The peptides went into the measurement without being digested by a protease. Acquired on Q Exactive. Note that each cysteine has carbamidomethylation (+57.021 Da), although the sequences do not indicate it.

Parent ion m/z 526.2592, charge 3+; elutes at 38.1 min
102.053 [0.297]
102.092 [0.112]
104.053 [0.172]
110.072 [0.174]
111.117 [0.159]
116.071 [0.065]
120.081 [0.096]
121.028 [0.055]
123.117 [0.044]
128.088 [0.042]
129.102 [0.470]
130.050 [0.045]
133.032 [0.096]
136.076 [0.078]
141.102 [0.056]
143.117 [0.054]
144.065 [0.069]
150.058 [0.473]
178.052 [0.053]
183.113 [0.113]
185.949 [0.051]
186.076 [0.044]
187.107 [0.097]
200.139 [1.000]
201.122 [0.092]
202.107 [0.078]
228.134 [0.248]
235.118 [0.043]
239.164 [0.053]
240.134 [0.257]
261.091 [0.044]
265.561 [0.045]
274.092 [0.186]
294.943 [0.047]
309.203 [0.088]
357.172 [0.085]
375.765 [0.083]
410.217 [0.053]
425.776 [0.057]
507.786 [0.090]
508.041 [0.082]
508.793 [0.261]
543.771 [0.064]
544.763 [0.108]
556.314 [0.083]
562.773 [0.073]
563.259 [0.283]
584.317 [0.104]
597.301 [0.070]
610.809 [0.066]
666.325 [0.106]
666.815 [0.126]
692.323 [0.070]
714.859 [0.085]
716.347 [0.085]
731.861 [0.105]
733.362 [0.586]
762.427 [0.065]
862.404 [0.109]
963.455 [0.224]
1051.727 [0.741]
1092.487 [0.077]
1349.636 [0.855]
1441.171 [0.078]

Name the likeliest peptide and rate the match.
NLEKETEGLRQEM
Chance of being right: 99%

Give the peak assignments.
y1 +M (150.058); y4 +RQE (563.259); y6 +GL (733.362); y7 +E (862.404); y8 +T (963.455); y9 +E (1092.487); y10²⁺ +K (610.809); y11 +E (1349.636); y12²⁺ +L (731.861); b2 +NL (228.134); b3 +E (357.172); y2-H2O (261.091); y6-NH3 (716.347); y11-H2O²⁺ (666.325); y11-NH3²⁺ (666.815); a2 (200.139); immonium E (102.053); immonium M (104.053)

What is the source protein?
Apolipoprotein A-I (APOA1, P02647), residues 98 to 110.

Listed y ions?
y1, y4, y6, y7, y8, y9, y10, y11 and y12.